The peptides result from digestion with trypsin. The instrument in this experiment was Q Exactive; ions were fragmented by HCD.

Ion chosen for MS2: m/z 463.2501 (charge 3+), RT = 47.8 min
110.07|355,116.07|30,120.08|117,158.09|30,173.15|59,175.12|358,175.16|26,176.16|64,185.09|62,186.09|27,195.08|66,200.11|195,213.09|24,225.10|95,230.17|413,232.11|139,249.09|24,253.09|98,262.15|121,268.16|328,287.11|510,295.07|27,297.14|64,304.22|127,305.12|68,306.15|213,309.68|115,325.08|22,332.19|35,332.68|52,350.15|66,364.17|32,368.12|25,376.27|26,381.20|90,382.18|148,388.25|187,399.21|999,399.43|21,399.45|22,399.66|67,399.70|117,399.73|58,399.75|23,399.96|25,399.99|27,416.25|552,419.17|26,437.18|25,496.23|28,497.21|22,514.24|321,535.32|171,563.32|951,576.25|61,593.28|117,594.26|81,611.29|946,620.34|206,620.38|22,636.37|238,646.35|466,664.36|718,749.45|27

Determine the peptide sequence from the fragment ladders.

Given a precursor m/z of 463.2501 and a charge of 3+, the neutral mass equals 1386.728 Da.

y ladder as read from the C-terminus, with water plus a proton (19.018) as the base:
y1 175.12: +156.10 = R
y2 262.15: +87.03 = S
y3 399.21: +137.06 = H
y4 514.24: +115.03 = D
y5 611.29: +97.05 = P
Gap from the last y ion to MH+: 776.45 = a stretch that the mass alone does not identify

In the b series, reading runs from the N-terminus and begins at a proton (1.007):
b1 416.25: +415.24 = W with the terminal +229.16
b2 563.32: +147.07 = F
b3 664.36: +101.04 = T

Joining the ladders at b 664.36 and y 611.29: 113.09 = L/I

Match = [TMT6plex]-WFTIPDHSR, mass (calc.) = 1386.725 Da. The steps do not tell L from I, so the letters chosen there are not shown by the ladders.

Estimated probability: 99%
Matched peaks:
399.21,y3
563.32,b2
611.29,y5
664.36,b3
416.25,b1
646.35,b3-H2O
230.17,cleaved tag
175.12,y1
110.07,imm H
514.24,y4
636.37,a3
306.15,y5++
200.11,y3++
388.25,a1
535.32,a2
382.18,y3-NH3
262.15,y2
120.08,imm F
593.28,y5-H2O
253.09,internal DH
225.10,internal HS
381.20,y3-H2O
594.26,y5-NH3
350.15,internal PDH
297.14,y5-H2O++
185.09,internal PD-CO
158.09,y1-NH3
496.23,y4-H2O
437.18,internal PDHS
213.09,internal PD
497.21,y4-NH3